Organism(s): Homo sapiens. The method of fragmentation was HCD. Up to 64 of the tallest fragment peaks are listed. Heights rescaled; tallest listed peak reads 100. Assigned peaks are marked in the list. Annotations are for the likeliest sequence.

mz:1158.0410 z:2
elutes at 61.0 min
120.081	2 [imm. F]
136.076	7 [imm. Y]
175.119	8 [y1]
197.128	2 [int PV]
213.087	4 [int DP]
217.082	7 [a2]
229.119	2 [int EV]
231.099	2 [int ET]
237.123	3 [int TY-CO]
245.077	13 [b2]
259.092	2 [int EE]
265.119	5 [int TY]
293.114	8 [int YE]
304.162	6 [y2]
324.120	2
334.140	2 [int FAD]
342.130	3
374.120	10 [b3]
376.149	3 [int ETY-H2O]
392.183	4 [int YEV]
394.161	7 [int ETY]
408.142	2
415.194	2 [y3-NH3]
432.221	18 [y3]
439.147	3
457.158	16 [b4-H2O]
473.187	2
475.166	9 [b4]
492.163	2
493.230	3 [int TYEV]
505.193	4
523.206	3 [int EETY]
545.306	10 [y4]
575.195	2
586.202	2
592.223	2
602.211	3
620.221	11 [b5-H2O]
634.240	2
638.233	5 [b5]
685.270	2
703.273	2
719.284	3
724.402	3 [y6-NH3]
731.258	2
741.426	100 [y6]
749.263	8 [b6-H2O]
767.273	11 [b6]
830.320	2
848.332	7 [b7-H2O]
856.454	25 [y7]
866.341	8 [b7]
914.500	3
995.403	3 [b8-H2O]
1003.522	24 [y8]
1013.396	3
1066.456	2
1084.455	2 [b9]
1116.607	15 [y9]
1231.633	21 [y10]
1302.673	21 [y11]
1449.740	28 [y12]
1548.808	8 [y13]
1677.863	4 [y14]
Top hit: DEETYEVFADLFDPVIQER 0.99
Modifications: none | Chemical formula: C104H151N23O37 | Calculated mass: 2314.0641 Da | Precursor mass error: +1.4 ppm | Protein match: Creatine kinase U-type, mitochondrial (CKMT1A, P12532) | Residues: 111-129 | Neutral mass: 2314.067 Da | Residues the ladder does not order: D1-E2, P14-V15